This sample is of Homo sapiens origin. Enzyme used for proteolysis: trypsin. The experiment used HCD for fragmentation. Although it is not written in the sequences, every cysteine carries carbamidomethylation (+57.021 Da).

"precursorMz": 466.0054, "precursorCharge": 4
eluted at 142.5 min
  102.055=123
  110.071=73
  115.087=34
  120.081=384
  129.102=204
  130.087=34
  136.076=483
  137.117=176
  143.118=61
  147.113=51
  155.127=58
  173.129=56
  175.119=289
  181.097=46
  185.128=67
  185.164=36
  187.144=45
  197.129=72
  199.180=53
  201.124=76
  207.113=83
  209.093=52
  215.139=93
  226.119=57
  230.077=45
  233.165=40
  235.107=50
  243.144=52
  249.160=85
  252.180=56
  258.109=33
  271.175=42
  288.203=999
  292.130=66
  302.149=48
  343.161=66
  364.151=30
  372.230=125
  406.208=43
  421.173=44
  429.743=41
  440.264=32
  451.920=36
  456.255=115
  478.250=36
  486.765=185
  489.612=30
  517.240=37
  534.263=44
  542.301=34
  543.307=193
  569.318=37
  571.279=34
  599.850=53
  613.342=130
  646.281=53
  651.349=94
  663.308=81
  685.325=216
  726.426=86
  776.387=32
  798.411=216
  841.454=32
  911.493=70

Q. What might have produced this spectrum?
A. {"NKYQELINDIARDIR": "confident"}

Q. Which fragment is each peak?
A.
y1 +R: 175.119
y2 +I: 288.203
y6(2+): 372.230
y7(2+) +D: 429.743
y8(2+) +N: 486.765
y9(2+) +I: 543.307
y10(2+) +L: 599.850
b2 +NK: 243.144
b3 +Y: 406.208
b4 +Q: 534.263
b5 +E: 663.308
b6 +L: 776.387
y2-NH3: 271.175
y4-NH3: 542.301
y5-NH3: 613.342
y6-NH3: 726.426
y7-NH3: 841.454
y8-NH3(2+): 478.250
b2-NH3: 226.119
b4-NH3: 517.240
b5-NH3: 646.281
internal IA: 185.128
internal ND: 230.077
internal QE: 258.109
internal YQ: 292.130
internal IND: 343.161
internal YQE: 421.173
internal DIAR: 456.255
immonium E: 102.055
immonium Y: 136.076